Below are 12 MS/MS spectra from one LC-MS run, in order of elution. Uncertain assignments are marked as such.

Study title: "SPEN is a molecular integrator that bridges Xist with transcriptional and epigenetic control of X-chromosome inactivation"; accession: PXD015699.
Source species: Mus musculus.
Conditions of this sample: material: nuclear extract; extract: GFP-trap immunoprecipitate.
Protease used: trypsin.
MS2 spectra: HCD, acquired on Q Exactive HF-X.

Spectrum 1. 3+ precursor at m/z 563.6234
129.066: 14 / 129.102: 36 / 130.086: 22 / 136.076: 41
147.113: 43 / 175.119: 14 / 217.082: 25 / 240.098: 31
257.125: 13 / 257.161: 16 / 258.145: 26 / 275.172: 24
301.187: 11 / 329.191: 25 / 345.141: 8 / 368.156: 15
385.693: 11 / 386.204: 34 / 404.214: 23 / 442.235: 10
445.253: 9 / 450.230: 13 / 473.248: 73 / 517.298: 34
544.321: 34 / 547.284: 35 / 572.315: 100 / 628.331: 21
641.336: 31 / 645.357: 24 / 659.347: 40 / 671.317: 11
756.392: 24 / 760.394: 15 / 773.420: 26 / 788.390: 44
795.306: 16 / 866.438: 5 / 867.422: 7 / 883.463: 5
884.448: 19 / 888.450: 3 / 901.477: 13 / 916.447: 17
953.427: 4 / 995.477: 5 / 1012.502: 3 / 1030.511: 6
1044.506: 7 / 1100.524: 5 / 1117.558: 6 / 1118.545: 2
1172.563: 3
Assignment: SRSAAVSEQQQLEQK
ID confidence: almost certain
Modifications: none | Share of listed intensity explained: 77% | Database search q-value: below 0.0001 | Species: Mus musculus | Measured neutral mass: 1687.848 Da
Assigned peaks: y1-H2O (129.102) | y1-NH3 (130.086) | y1 (147.113) | int SE (217.082) | int QQ (257.125) | y2-H2O (257.161) | y2-NH3 (258.145) | y2 (275.172) | int SEQ (345.141) | b8-H2O 2+ (385.693) | y3-H2O (386.204) | y3 (404.214) | y7-H2O 2+ (442.235) | a5 (445.253) | b5 (473.248) | y4 (517.298) | a6 (544.321) | b6 (572.315) | y5-NH3 (628.331) | b7-H2O (641.336) | y5 (645.357) | b7 (659.347) | y6-NH3 (756.392) | a8 (760.394) | y6 (773.420) | b8 (788.390) | y7-H2O (883.463) | y7-NH3 (884.448) | a9 (888.450) | y7 (901.477) | b9 (916.447) | y8-H2O (1012.502) | y8 (1030.511) | b10 (1044.506) | y9-NH3 (1100.524) | y9 (1117.558) | b11 (1172.563)

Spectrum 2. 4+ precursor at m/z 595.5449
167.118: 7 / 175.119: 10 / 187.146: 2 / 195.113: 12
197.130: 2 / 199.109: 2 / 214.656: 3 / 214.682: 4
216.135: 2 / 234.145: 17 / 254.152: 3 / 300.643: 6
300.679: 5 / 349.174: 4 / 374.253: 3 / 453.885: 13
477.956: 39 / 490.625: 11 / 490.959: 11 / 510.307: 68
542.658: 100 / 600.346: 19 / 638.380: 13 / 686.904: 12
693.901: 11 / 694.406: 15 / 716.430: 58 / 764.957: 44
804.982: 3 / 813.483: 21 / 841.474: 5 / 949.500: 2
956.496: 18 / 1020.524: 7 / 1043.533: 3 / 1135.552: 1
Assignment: RPYEVDGRRDDAYWPEAKR
ID confidence: highly likely
Modifications: none | Share of listed intensity explained: 11% | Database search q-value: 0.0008 | Species: Mus musculus | Measured neutral mass: 2378.150 Da
Assigned peaks: y1 (175.119) | y5 2+ (300.679) | y3 (374.253) | b11 3+ (453.885) | y5 (600.346) | y8 (1020.524) | y9 (1135.552)

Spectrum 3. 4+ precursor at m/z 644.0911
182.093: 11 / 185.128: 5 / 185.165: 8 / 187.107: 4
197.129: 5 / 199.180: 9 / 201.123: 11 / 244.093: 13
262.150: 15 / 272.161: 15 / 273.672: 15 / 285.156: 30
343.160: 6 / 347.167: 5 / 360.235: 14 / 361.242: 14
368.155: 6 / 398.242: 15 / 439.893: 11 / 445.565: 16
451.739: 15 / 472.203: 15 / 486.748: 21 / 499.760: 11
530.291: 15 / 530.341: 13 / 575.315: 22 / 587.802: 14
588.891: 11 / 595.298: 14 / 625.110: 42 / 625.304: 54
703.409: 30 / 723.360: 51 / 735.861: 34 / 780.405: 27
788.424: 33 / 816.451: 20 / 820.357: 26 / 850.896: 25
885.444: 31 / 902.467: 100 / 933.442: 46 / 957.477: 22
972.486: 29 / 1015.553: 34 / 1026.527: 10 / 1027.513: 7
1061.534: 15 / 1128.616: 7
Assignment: QRYEDQLKQQQLLNEENLRK
ID confidence: almost certain
Modifications: none | Share of listed intensity explained: 38% | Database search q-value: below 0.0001 | Species: Mus musculus | Measured neutral mass: 2572.335 Da
Assigned peaks: b10 3+ (439.893) | y7 2+ (451.739) | y4 (530.341) | b9 2+ (595.298) | b11 2+ (723.360) | y6 (788.424) | b6 (820.357) | y7-NH3 (885.444) | y7 (902.467) | b7 (933.442) | y8 (1015.553) | b8 (1061.534)

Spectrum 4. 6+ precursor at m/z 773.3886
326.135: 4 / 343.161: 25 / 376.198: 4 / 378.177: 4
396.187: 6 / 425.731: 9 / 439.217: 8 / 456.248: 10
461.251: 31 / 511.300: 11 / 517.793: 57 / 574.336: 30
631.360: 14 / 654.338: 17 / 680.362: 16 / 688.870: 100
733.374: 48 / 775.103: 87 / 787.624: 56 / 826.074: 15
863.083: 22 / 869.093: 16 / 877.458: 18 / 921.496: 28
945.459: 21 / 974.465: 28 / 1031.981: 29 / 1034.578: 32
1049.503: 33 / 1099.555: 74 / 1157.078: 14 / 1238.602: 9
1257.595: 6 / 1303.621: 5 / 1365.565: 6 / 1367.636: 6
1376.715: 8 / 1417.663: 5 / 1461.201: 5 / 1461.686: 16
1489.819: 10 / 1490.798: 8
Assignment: KPGYHAPVALLNDIPQSTEQYDPFAEHRPPKIADREDEYK
ID confidence: highly likely
Modifications: none | Share of listed intensity explained: 69% | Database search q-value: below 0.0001 | Species: Mus musculus | Measured neutral mass: 4634.288 Da
Assigned peaks: int LND (343.161) | b7 2+ (376.198) | b8 2+ (425.731) | y3 (439.217) | int LLND (456.248) | b9 2+ (461.251) | b10 2+ (517.793) | b11 2+ (574.336) | b12 2+ (631.360) | b6 (654.338) | b13-NH3 2+ (680.362) | b13 2+ (688.870) | y18 3+ (733.374) | y20 3+ (826.074) | y14 2+ (877.458) | b9 (921.496) | y23 3+ (945.459) | y24 3+ (974.465) | b10 (1034.578) | y26 3+ (1049.503) | y18 2+ (1099.555) | y19 2+ (1157.078) | y20 2+ (1238.602) | y23 2+ (1417.663) | y24 2+ (1461.201) | b14 (1489.819)

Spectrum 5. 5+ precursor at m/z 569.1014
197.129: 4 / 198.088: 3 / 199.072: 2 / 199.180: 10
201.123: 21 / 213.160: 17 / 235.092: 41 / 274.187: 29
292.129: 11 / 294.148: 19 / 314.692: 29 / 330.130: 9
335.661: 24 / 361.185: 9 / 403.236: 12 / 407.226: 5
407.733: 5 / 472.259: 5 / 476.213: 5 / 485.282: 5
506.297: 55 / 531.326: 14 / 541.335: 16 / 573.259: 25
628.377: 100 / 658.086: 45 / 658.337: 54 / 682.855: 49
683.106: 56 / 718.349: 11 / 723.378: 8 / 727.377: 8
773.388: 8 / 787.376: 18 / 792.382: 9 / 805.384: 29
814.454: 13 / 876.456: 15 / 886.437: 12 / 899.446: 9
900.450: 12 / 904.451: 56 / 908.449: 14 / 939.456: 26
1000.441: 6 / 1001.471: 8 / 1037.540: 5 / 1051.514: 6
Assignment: IVDQIRPDRQTLM[Oxidation]WSATWPKEVR
ID confidence: highly likely
Modifications: oxidation on M13 | Share of listed intensity explained: 23% | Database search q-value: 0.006 | Measured neutral mass: 2840.471 Da
Assigned peaks: b2 (213.160) | y2 (274.187) | y5 2+ (314.692) | y6 2+ (407.733) | y4 (531.326) | y5 (628.377) | y6 (814.454) | b14-NH3 2+ (876.456)

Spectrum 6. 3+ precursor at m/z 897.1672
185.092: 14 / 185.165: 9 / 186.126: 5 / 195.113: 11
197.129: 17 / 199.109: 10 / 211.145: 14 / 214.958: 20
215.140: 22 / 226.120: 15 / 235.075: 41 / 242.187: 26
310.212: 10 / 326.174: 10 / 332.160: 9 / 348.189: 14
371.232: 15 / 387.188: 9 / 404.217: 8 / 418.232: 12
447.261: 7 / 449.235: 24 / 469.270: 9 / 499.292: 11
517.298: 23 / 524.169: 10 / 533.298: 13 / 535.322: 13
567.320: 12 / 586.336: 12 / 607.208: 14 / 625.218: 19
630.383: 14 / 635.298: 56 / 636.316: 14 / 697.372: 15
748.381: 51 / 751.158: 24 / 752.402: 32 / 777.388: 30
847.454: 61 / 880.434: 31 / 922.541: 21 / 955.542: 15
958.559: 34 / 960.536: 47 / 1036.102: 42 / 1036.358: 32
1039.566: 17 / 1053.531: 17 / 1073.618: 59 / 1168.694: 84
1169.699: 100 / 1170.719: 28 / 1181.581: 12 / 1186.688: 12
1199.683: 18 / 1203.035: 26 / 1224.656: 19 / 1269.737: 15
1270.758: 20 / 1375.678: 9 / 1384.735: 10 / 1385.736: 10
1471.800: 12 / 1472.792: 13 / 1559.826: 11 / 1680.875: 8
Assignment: LKEQLVQAVHDNQILIVIGETGSGK
ID confidence: almost certain
Modifications: none | Share of listed intensity explained: 44% | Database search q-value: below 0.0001 | Species: Mus musculus | Measured neutral mass: 2688.480 Da
Assigned peaks: y2-H2O (186.126) | b2 (242.187) | y4 (348.189) | b3 (371.232) | b8-NH3 2+ (447.261) | y5 (449.235) | b4 (499.292) | y7 (635.298) | y8 (748.381) | b13 2+ (752.402) | y9 (847.454) | y10 (960.536) | y20 2+ (1039.566) | y11 (1073.618) | y12-H2O (1168.694) | y12-H2O 13C (1169.699) | y12 (1186.688) | y23 2+ (1224.656) | y16 (1680.875)

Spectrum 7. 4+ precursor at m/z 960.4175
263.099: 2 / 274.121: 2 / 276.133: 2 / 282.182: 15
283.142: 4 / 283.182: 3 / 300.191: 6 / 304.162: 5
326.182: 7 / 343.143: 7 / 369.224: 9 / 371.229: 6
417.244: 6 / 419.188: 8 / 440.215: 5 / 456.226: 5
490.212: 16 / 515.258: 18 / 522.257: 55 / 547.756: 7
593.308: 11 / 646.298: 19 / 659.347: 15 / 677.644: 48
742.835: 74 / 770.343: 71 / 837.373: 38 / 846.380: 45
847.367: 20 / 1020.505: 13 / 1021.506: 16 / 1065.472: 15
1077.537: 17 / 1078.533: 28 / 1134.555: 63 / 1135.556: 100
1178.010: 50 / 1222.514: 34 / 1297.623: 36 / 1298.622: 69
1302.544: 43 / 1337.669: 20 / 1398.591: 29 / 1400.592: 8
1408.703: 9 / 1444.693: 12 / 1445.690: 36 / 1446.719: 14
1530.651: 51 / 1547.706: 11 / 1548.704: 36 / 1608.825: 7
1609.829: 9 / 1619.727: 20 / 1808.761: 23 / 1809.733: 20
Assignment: RSAAEMYGSSFDLDYDFQRDYYDRMYSYPAR
ID confidence: highly likely
Modifications: none | Share of listed intensity explained: 43% | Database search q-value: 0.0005 | Species: Mus musculus | Measured neutral mass: 3837.641 Da
Assigned peaks: int FQ (276.133) | y3-NH3 (326.182) | b5 (515.258) | y8 2+ (522.257) | y5 (593.308) | b6 (646.298) | y15 3+ (677.644) | y11 2+ (742.835) | y17 3+ (770.343) | y19 3+ (846.380) | b15 2+ (847.367) | b20 2+ (1178.010) | b12 (1302.544) | b23 2+ (1398.591) | b14 (1530.651) | b16 (1808.761)

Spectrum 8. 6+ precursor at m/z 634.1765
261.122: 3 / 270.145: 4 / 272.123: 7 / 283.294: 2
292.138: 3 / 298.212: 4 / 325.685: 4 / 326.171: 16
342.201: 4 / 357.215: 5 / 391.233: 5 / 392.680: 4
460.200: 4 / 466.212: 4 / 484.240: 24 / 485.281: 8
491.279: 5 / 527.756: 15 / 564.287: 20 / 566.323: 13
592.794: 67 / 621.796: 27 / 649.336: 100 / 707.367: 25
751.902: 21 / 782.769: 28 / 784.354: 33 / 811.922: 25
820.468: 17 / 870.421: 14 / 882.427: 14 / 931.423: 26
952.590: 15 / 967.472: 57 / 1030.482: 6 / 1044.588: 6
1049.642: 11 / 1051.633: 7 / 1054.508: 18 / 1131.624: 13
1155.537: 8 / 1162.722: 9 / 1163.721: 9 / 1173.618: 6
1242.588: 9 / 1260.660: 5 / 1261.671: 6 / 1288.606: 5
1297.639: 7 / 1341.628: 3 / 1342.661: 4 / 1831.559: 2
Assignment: IRGTSYQSPHGIPIDLLDRLLIVSTSPYSEKDTK
ID confidence: highly likely
Modifications: none | Share of listed intensity explained: 65% | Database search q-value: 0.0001 | Species: Mus musculus | Measured neutral mass: 3799.015 Da
Assigned peaks: int PY (261.122) | int PHG (292.138) | int PID (326.171) | int IDL (342.201) | int SEKD (460.200) | y8 2+ (484.240) | y4 (491.279) | y9 2+ (527.756) | b10 2+ (564.287) | b11 2+ (592.794) | y11 2+ (621.796) | b12 2+ (649.336) | y6 (707.367) | b21 3+ (782.769) | b15 2+ (811.922) | b22 3+ (820.468) | y7 (870.421) | y8 (967.472) | y9 (1054.508) | y10 (1155.537) | y11 (1242.588)

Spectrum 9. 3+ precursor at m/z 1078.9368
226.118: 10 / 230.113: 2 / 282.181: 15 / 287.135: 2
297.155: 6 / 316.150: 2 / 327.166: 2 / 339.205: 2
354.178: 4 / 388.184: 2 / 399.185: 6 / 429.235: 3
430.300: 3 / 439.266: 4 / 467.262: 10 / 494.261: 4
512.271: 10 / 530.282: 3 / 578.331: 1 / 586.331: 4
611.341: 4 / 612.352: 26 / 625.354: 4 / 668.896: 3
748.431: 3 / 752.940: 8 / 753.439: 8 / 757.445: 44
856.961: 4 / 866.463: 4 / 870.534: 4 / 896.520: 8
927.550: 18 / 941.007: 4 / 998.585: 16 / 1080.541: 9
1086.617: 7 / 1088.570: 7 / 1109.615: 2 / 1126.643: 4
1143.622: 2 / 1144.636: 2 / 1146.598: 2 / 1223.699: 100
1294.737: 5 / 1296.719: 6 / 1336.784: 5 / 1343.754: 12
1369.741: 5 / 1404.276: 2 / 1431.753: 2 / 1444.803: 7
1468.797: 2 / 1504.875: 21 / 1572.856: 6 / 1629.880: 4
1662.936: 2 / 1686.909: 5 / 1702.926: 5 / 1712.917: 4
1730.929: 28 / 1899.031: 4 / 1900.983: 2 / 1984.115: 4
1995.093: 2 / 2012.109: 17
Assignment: ISVETISSLRGSITQGTPALPQAGIPTEALVK
ID confidence: almost certain
Modifications: none | Share of listed intensity explained: 87% | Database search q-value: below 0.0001 | Species: Mus musculus | Measured neutral mass: 3233.789 Da
Assigned peaks: int PQ (226.118) | int TQ (230.113) | b3-H2O (282.181) | int TQG (287.135) | int PQA (297.155) | int SVE (316.150) | int GTPA (327.166) | int LPQ (339.205) | int PQAG (354.178) | int TQGT (388.184) | int PTEA (399.185) | b4 (429.235) | y4 (430.300) | int PQAGI (467.262) | b5-H2O (512.271) | b5 (530.282) | int PALPQA (578.331) | int PTEALV (611.341) | y12 2+ (612.352) | b6-H2O (625.354) | y13 2+ (668.896) | y15 2+ (752.940) | y15 2+ 13C (753.439) | y7 (757.445) | b17-H2O 2+ (856.961) | y8 (870.534) | y9 (927.550) | b19-H2O 2+ (941.007) | y10 (998.585) | b10 (1086.617) | y11-NH3 (1109.615) | y11 (1126.643) | y23-NH3 2+ (1144.636) | y12 (1223.699) | y26 2+ (1296.719) | y13 (1336.784) | b13 (1343.754) | b14 (1444.803) | y15 (1504.875) | b15 (1572.856) | b16 (1629.880) | y17 (1662.936) | a17 (1702.926) | b17-H2O (1712.917) | b17 (1730.929) | b19 (1899.031) | a20 (1984.115) | b20-NH3 (1995.093) | b20 (2012.109)

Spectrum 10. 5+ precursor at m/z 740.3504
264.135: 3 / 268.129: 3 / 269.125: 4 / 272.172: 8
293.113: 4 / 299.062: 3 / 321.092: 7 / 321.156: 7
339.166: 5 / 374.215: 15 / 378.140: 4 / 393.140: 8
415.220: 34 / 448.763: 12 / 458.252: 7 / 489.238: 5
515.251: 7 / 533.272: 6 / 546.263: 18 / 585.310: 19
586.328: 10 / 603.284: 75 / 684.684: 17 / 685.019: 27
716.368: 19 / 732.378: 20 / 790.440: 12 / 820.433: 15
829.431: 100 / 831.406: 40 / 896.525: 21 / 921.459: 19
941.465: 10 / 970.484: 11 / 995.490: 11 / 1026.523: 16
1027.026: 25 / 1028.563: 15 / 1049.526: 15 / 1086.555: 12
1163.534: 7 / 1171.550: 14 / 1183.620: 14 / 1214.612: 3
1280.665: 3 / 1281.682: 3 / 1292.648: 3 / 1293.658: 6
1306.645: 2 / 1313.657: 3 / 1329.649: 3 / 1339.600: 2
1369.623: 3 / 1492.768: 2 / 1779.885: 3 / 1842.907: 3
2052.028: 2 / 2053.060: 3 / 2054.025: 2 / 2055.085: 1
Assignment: ADLM[Oxidation]DRLQAALDNEAGGRPAMEPGNGSLDLGGDAAGR
ID confidence: more likely than not
Next best: ADLMDRLQAALDNEAGGRPAM[Oxidation]EPGNGSLDLGGDAAGR, less likely
The site of the modification is ambiguous.
Species: Mus musculus | Measured neutral mass: 3696.716 Da
Assigned peaks (first sequence): int PGN (269.125) | y4 (374.215) | y5 (489.238) | y6 (546.263) | y7 (603.284) | y8 (716.368) | b7 (831.406) | b22 2+ (1171.550) | b11 (1214.612) | b12 (1329.649)
Looks chimeric with: AVPIPPHPIYIPPSMMEHTLPPPPSGLPFNAQPR, 5+, precursor 739.99. Ions: y2 (272.172) | y5 (585.310) | y6 (732.378) | y7 (829.431) | y11 (1183.620)

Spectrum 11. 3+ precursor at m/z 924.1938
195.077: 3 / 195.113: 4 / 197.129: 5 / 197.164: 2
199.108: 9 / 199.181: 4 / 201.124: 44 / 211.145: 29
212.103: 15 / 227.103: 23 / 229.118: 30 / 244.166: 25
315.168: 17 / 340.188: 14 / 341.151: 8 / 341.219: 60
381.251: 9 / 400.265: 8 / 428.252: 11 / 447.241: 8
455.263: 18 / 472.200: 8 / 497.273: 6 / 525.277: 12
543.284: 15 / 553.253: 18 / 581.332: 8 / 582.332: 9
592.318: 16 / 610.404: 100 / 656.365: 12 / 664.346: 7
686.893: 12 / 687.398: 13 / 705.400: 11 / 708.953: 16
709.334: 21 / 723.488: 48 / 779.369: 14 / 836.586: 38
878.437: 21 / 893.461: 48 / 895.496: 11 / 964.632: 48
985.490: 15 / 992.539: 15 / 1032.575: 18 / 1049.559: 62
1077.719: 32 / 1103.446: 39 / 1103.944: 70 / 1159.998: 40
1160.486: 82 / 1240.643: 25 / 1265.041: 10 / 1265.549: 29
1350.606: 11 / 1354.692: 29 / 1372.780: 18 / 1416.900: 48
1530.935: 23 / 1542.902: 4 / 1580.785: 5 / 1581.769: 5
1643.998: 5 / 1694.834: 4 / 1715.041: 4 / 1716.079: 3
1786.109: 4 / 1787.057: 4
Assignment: GKEIDIDDVAAINPELLQLLPLRPK
ID confidence: almost certain
Modifications: none | Share of listed intensity explained: 38% | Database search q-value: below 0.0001 | Species: Mus musculus | Measured neutral mass: 2769.560 Da
Assigned peaks: y2 (244.166) | b3 (315.168) | int PEL (340.188) | y3 (400.265) | b4 (428.252) | b5-H2O (525.277) | b5 (543.284) | int PELLQ (581.332) | y5 (610.404) | b6 (656.365) | y12 2+ (708.953) | y6 (723.488) | y7 (836.586) | y8 (964.632) | b9 (985.490) | y9 (1077.719) | b12 (1240.643) | b13 (1354.692) | y12 (1416.900) | y13 (1530.935) | b15 (1580.785) | y15 (1715.041) | y16 (1786.109)

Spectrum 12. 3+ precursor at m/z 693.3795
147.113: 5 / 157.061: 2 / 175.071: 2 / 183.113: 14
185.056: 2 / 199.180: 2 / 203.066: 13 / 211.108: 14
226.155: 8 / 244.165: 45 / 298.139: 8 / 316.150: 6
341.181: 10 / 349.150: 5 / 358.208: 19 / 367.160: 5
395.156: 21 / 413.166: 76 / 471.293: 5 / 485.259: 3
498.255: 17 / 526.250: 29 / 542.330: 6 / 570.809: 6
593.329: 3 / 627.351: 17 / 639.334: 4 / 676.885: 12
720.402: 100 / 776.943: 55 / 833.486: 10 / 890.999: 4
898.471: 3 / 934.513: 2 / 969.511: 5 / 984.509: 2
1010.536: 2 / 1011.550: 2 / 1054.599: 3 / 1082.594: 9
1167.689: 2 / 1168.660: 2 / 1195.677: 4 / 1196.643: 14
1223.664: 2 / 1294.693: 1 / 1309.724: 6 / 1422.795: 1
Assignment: [Gln->pyro-Glu]-QVSDLISVLREANQAINPK
ID confidence: almost certain
Modifications: cyclisation to pyroglutamate on the N-terminus | Share of listed intensity explained: 87% | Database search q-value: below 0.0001 | Species: Mus musculus | Measured neutral mass: 2077.117 Da
Assigned peaks: y1 (147.113) | int SD-CO (175.071) | a2 (183.113) | int SD-H2O (185.056) | int SD (203.066) | b2 (211.108) | y2-H2O (226.155) | y2 (244.165) | b3 (298.139) | int SDL (316.150) | y3-NH3 (341.181) | y3 (358.208) | b4-H2O (395.156) | b4 (413.166) | y4 (471.293) | a5 (498.255) | b5 (526.250) | y5 (542.330) | y10 2+ (570.809) | y11 2+ (627.351) | b6 (639.334) | y12 2+ (676.885) | y13 2+ (720.402) | y14 2+ (776.943) | y15 2+ (833.486) | y16 2+ (890.999) | y17 2+ (934.513) | y9 (984.509) | b11 (1223.664) | b12 (1294.693)